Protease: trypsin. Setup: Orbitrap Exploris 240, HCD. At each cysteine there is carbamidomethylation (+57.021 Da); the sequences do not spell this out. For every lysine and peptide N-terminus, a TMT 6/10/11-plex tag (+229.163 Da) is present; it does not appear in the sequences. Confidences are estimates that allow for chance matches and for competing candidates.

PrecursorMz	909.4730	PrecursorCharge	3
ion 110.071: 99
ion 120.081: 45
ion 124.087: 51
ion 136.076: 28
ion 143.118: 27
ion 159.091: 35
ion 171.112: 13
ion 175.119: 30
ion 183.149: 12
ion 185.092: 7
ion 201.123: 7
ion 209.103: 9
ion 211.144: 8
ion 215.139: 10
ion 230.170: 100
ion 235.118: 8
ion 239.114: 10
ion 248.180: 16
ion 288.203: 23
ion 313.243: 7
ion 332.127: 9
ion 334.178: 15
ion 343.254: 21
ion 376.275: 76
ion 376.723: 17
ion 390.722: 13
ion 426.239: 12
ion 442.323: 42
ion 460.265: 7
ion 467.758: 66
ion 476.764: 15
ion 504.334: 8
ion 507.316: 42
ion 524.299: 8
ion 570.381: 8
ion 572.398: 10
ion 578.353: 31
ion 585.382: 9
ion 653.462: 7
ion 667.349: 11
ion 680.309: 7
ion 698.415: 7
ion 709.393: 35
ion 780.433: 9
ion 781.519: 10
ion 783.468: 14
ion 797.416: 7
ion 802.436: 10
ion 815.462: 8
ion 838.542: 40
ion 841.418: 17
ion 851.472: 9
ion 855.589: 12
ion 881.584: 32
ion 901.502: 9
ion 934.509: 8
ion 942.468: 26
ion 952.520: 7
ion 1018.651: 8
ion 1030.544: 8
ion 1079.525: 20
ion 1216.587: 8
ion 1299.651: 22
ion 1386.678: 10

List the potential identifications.
WHGGIATIFQSPGDEVWGVVWR
ID confidence: 99%

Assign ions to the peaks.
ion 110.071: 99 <immonium H>
ion 120.081: 45 <immonium F>
ion 124.087: 51 <unassigned>
ion 136.076: 28 <unassigned>
ion 143.118: 27 <unassigned>
ion 159.091: 35 <immonium W>
ion 171.112: 13 <unassigned>
ion 175.119: 30 <y1>
ion 183.149: 12 <unassigned>
ion 185.092: 7 <unassigned>
ion 201.123: 7 <unassigned>
ion 209.103: 9 <unassigned>
ion 211.144: 8 <unassigned>
ion 215.139: 10 <unassigned>
ion 230.170: 100 <intact tag>
ion 235.118: 8 <unassigned>
ion 239.114: 10 <unassigned>
ion 248.180: 16 <unassigned>
ion 288.203: 23 <unassigned>
ion 313.243: 7 <unassigned>
ion 332.127: 9 <unassigned>
ion 334.178: 15 <b4²⁺>
ion 343.254: 21 <unassigned>
ion 376.275: 76 <unassigned>
ion 376.723: 17 <unassigned>
ion 390.722: 13 <b5²⁺>
ion 426.239: 12 <b6²⁺>
ion 442.323: 42 <unassigned>
ion 460.265: 7 <y3>
ion 467.758: 66 <b7-H2O²⁺>
ion 476.764: 15 <b7²⁺>
ion 504.334: 8 <unassigned>
ion 507.316: 42 <unassigned>
ion 524.299: 8 <b8-H2O²⁺>
ion 570.381: 8 <unassigned>
ion 572.398: 10 <unassigned>
ion 578.353: 31 <unassigned>
ion 585.382: 9 <unassigned>
ion 653.462: 7 <unassigned>
ion 667.349: 11 <b4>
ion 680.309: 7 <unassigned>
ion 698.415: 7 <unassigned>
ion 709.393: 35 <unassigned>
ion 780.433: 9 <b5>
ion 781.519: 10 <unassigned>
ion 783.468: 14 <unassigned>
ion 797.416: 7 <unassigned>
ion 802.436: 10 <y6>
ion 815.462: 8 <unassigned>
ion 838.542: 40 <unassigned>
ion 841.418: 17 <unassigned>
ion 851.472: 9 <b6>
ion 855.589: 12 <unassigned>
ion 881.584: 32 <unassigned>
ion 901.502: 9 <y7>
ion 934.509: 8 <b7-H2O>
ion 942.468: 26 <unassigned>
ion 952.520: 7 <b7>
ion 1018.651: 8 <unassigned>
ion 1030.544: 8 <y8>
ion 1079.525: 20 <unassigned>
ion 1216.587: 8 <unassigned>
ion 1299.651: 22 <y11>
ion 1386.678: 10 <y12>

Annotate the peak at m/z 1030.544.
The identity of the m/z 1030.544 peak is y8: the last 8 residues (EVWGVVWR), charge 1+.

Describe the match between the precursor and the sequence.
That is an error of +0.1 ppm, since the calculated m/z is 909.4729.

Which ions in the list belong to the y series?
y1, y3, y6, y7, y8, y11 and y12.